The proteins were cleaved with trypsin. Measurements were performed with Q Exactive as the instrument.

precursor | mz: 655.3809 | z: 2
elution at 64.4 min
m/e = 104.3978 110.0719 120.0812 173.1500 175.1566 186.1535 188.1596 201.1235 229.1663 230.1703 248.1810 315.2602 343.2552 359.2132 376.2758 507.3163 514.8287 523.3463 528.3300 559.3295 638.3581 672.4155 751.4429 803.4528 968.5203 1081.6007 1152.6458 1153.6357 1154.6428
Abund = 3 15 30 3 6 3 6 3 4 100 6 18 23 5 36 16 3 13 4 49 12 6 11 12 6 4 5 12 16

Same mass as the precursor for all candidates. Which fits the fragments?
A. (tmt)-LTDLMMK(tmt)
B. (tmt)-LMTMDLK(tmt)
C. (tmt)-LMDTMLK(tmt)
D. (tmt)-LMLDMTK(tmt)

Best fit: A

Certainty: secure
Annotated peaks: cleaved tag = 230.1703; a1 = 315.2602; b1 = 343.2552; y1 = 376.2758; y2 = 507.3163; b3 = 559.3295; y3 = 638.3581; b4 = 672.4155; y4 = 751.4429; b5 = 803.4528